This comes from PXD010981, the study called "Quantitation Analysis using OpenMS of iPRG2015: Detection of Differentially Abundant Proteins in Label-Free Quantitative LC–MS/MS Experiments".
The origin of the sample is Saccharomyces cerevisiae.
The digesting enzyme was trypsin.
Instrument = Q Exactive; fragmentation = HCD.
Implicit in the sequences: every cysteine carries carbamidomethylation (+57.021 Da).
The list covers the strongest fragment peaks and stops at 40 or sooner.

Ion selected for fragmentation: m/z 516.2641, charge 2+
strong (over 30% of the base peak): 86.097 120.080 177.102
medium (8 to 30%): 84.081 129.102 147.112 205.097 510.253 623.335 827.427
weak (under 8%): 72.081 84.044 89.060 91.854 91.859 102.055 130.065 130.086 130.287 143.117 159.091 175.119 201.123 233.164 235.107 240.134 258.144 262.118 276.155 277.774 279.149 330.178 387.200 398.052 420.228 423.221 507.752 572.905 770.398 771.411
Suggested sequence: GFGFLSFEK, probability 0.99
Molecular formula: C51H70N10O13
Precursor error: +1.2 ppm
Matched intensity: 89%
Source protein: Nuclear polyadenylated RNA-binding protein 4 (HRP1, Q99383)
Residues: 201-209
Species: Saccharomyces cerevisiae
Precursor neutral mass: 1030.514 Da
Peak assignments: 177.102 [a2], 120.080 [F immonium], 86.097 [L/I immonium], 827.427 [y7], 205.097 [b2], 510.253 [y4], 623.335 [y5], 129.102 [y1-H2O], 84.081 [K-NH3 immonium], 147.112 [y1], 130.086 [y1-NH3], 262.118 [b3], 423.221 [y3], 258.144 [y2-H2O], 276.155 [y2], 201.123 [internal LS], 102.055 [E immonium], 507.752 [parent-NH3++], 235.107 [internal SF], 84.044 [E-H2O immonium]